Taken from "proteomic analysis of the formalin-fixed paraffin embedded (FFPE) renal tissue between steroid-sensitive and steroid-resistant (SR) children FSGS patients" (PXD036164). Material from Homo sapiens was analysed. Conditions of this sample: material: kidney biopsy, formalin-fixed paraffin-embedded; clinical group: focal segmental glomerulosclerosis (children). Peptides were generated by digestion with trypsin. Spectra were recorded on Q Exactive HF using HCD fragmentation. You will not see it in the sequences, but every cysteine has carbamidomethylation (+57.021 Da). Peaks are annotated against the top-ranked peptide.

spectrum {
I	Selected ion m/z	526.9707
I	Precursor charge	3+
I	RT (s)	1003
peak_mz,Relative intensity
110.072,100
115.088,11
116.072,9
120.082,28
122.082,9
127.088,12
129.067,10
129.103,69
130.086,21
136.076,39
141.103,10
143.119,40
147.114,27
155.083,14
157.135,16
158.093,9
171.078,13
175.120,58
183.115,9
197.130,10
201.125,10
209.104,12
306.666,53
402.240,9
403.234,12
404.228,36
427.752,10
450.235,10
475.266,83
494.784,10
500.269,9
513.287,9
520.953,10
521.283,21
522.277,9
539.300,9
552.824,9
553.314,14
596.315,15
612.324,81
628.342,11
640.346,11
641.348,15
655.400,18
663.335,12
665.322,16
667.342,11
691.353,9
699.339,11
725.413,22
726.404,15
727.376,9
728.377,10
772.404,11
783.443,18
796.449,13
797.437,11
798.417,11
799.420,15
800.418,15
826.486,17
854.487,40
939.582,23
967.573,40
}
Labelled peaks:
110.072 imm(H)
129.067 internal GA
143.119 a2
158.093 y1-NH3
175.120 y1
183.115 internal TV-H2O
201.125 internal TV
209.104 internal HA
306.666 y6 2+
404.228 y4
427.752 b9 2+
475.266 y5
539.300 b6-NH3
552.824 b11 2+
612.324 y6
655.400 b7
725.413 y7
783.443 b8
796.449 y8
854.487 b9
939.582 a10
967.573 b10
Proposed sequence: GIGR(+14.02)GTVQALHATGAR, probability 35%; something unlisted, probability 65%
Neutral mass: 1577.890 Da